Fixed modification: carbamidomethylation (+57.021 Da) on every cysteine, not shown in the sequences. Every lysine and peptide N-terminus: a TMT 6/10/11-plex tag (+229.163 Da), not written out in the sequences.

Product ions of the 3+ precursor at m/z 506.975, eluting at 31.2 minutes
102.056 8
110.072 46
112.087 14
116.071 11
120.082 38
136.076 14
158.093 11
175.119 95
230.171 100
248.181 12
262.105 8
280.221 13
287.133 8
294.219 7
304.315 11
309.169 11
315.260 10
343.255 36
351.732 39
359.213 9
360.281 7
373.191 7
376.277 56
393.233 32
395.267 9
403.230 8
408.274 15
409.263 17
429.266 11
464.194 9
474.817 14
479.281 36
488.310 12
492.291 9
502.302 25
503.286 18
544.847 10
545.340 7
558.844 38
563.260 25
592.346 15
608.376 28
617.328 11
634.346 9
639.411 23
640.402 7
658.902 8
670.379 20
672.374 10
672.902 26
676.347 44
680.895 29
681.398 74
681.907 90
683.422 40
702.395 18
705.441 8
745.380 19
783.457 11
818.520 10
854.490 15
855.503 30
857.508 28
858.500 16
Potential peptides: {"KTEWLVER": "99%"}
Monoisotopic mass: 1517.8972 Da
Backbone bonds with an ion: 6 of 7
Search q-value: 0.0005
Protein match: Mitochondrial intermediate peptidase (Mipep, Q01992)
Protein's organism: Rattus norvegicus
Interpreted peaks: 230.171 cleaved tag, 175.119 y1, 558.844 b5(2+), 608.376 b6(2+), 672.902 b7(2+), 502.302 b4(2+), 702.395 y5, 409.263 b3(2+), 112.087 immonium R-NH3, 158.093 y1-NH3, 102.056 immonium E, 287.133 y2-NH3, 403.230 y3, 294.219 b1(2+)
Another precursor seems to contribute: ICNQVLVCER, charge 3, m/z 507.27; its peaks: 464.194 y3, 503.286 b2, 563.260 y4, 617.328 b3, 676.347 y5

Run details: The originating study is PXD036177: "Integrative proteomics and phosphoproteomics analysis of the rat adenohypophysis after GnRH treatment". Biological source: Rattus norvegicus. The study asks how gonadotropin-releasing hormone (GnRH) stimulation changes protein abundance and protein phosphorylation in the rat adenohypophysis, in relation to FSH synthesis and secretion. Male rats received a GnRH analog (gonadorelin) or served as negative controls, three pooled replicates per group. Samples were TMT-labelled, combined, fractionated by high-pH HPLC and analysed for the proteome and an IMAC-enriched phosphoproteome. Protease used: trypsin. Mass spectrometer: Q Exactive HF. Fragmentation method: HCD.